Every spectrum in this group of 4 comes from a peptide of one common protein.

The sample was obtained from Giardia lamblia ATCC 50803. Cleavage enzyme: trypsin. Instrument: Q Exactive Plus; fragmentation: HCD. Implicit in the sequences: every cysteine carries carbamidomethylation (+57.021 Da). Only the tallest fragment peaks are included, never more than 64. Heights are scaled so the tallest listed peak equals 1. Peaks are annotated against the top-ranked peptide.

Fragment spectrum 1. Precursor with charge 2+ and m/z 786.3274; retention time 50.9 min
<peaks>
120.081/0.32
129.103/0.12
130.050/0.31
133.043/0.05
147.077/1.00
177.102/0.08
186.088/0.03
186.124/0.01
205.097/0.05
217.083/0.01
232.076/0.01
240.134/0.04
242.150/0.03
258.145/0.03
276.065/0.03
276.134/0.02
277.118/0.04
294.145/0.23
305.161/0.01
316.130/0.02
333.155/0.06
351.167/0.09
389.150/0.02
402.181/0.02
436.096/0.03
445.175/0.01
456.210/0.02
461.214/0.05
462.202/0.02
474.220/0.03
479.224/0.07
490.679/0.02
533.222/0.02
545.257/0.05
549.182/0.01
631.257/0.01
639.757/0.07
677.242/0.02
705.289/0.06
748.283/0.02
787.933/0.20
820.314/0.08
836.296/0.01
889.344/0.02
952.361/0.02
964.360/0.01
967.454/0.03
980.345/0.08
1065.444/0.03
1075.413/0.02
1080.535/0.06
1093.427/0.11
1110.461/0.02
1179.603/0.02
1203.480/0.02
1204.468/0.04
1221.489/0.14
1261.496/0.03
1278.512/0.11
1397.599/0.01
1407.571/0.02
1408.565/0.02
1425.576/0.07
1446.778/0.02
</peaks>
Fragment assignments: 147.077 [y1 +Q], 294.145 [y2 +F], 351.167 [y3 +G], 479.224 [y4 +Q], 258.145 [b2 +KE], 474.220 [b4 +SE], 545.257 [b5 +A], 705.289 [b6 +C], 820.314 [b7 +D], 980.345 [b8 +C], 490.679 [b8++], 1093.427 [b9 +L], 1221.489 [b10 +Q], 1278.512 [b11 +G], 639.757 [b11++], 1425.576 [b12 +F], 130.050 [y1-NH3], 276.134 [y2-H2O], 277.118 [y2-NH3], 333.155 [y3-H2O], 461.214 [y4-H2O], 462.202 [y4-NH3], 240.134 [b2-H2O], 456.210 [b4-H2O], 1075.413 [b9-H2O], 1203.480 [b10-H2O], 1204.468 [b10-NH3], 1407.571 [b12-H2O], 177.102 [internal-GF-CO], 186.088 [internal-QG], 205.097 [internal-GF], 217.083 [internal-ES], 232.076 [internal-AC], 242.150 [internal-LQ], 276.065 [internal-CD], 389.150 [internal-DCL], 402.181 [internal-CLQ], 436.096 [internal-CDC], 549.182 [internal-CDCL], 120.081 [immonium F], 133.043 [immonium C(cam)], 1408.565 [b12-H2O 13C]
Suggested sequence: KESEACDCLQGFQ
Posterior probability: 99%

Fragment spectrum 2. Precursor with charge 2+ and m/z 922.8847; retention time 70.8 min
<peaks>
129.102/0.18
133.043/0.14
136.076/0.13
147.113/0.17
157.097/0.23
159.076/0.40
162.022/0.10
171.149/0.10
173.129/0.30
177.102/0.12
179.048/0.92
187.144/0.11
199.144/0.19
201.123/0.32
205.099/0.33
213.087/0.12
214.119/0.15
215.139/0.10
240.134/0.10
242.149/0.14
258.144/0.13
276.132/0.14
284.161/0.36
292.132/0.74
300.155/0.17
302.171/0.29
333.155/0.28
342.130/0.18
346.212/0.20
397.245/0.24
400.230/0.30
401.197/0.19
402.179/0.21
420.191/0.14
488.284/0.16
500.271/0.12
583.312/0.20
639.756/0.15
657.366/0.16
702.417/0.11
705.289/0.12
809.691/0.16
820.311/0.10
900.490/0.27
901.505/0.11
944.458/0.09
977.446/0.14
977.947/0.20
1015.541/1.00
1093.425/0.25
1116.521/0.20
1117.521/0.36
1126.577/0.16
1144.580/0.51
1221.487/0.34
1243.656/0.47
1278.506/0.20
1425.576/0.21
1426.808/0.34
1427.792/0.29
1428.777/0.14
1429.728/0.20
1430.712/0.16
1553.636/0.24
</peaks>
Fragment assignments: 179.048 [y1 +C], 292.132 [y2 +I], 420.191 [y3 +Q], 258.144 [b2 +KE], 705.289 [b6], 820.311 [b7 +D], 1093.425 [b9 +CL], 1221.487 [b10 +Q], 1278.506 [b11 +G], 639.756 [b11++], 1425.576 [b12 +F], 1553.636 [b13 +Q], 402.179 [y3-H2O], 240.134 [b2-H2O], 333.155 [internal-QGF], 133.043 [immonium C(cam)]
Suggested sequence: KESEACDCLQGFQIC
Posterior probability: 99%

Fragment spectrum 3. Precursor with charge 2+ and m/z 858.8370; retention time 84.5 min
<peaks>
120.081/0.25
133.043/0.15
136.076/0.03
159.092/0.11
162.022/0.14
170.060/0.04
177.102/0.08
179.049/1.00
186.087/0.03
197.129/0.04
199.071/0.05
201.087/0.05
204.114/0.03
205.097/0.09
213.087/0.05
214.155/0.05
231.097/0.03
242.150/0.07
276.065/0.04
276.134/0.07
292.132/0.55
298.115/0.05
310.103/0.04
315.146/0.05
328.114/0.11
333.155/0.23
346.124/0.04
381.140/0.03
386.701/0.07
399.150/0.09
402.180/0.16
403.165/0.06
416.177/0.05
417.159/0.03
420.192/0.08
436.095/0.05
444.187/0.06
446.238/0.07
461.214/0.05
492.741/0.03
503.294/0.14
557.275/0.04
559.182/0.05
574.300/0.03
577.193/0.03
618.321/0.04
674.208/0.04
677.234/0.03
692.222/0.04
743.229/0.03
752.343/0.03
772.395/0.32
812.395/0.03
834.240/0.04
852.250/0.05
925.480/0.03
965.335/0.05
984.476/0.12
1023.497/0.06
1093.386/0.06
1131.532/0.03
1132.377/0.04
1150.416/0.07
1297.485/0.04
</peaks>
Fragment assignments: 179.049 [y1 +C], 292.132 [y2 +I], 420.192 [y3 +Q], 752.343 [y6 +QGF], 346.124 [b3 +ESE], 417.159 [b4 +A], 577.193 [b5 +C], 692.222 [b6 +D], 852.250 [b7 +C], 965.335 [b8 +L], 1093.386 [b9 +Q], 1150.416 [b10 +G], 1297.485 [b11 +F], 402.180 [y3-H2O], 403.165 [y3-NH3], 199.071 [b2-H2O], 328.114 [b3-H2O], 399.150 [b4-H2O], 559.182 [b5-H2O], 674.208 [b6-H2O], 834.240 [b7-H2O], 177.102 [internal-GF-CO], 186.087 [internal-QG], 201.087 [internal-EA], 205.097 [internal-GF], 214.155 [internal-LQ-CO], 242.150 [internal-LQ], 276.065 [internal-CD], 276.134 [internal-FQ], 333.155 [internal-QGF], 436.095 [internal-CDC], 446.238 [internal-LQGF], 461.214 [internal-QGFQ], 120.081 [immonium F], 133.043 [immonium C(cam)]
Suggested sequence: ESEACDCLQGFQIC
Posterior probability: 99%

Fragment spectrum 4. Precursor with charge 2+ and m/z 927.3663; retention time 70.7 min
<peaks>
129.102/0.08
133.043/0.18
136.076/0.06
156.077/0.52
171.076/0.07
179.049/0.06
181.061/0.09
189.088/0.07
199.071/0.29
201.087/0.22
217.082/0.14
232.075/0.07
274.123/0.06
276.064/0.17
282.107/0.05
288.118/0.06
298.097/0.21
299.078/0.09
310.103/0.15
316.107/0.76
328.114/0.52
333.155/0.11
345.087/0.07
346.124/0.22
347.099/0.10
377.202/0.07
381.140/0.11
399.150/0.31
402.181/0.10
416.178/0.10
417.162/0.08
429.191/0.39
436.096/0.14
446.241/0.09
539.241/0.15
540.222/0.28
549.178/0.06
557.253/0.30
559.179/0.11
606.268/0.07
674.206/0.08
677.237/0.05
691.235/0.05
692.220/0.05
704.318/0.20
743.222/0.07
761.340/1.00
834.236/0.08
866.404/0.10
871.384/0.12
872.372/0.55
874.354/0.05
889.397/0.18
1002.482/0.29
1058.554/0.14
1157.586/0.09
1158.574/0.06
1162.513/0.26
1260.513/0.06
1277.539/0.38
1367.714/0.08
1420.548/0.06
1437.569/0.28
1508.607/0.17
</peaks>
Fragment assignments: 156.077 [y1 +H], 316.107 [y2 +C], 429.191 [y3 +I], 557.253 [y4 +Q], 704.318 [y5 +F], 761.340 [y6 +G], 889.397 [y7 +Q], 1002.482 [y8 +L], 1162.513 [y9 +C], 1277.539 [y10 +D], 1437.569 [y11 +C], 1508.607 [y12 +A], 217.082 [b2 +ES], 346.124 [b3 +E], 417.162 [b4 +A], 692.220 [b6 +CD], 298.097 [y2-H2O], 539.241 [y4-H2O], 540.222 [y4-NH3], 872.372 [y7-NH3], 1260.513 [y10-NH3], 1420.548 [y11-NH3], 199.071 [b2-H2O], 328.114 [b3-H2O], 399.150 [b4-H2O], 559.179 [b5-H2O], 674.206 [b6-H2O], 834.236 [b7-H2O], 189.088 [a2], 201.087 [internal-EA], 232.075 [internal-AC], 274.123 [internal-CL], 276.064 [internal-CD], 288.118 [internal-SEA], 333.155 [internal-QGF], 347.099 [internal-ACD], 402.181 [internal-CLQ], 436.096 [internal-CDC], 446.241 [internal-LQGF], 549.178 [internal-CDCL], 133.043 [immonium C(cam)]
Suggested sequence: ESEACDCLQGFQICH
Posterior probability: 99%

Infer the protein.
Tubulin beta chain (GL50803_00101291, A8BEI6, Giardia intestinalis).

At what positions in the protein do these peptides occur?
KESEACDCLQGFQ (122-134), KESEACDCLQGFQIC (122-136), ESEACDCLQGFQIC (123-136), ESEACDCLQGFQICH (123-137).

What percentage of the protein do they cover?
Sequence coverage is 4% (16 of 447 residues).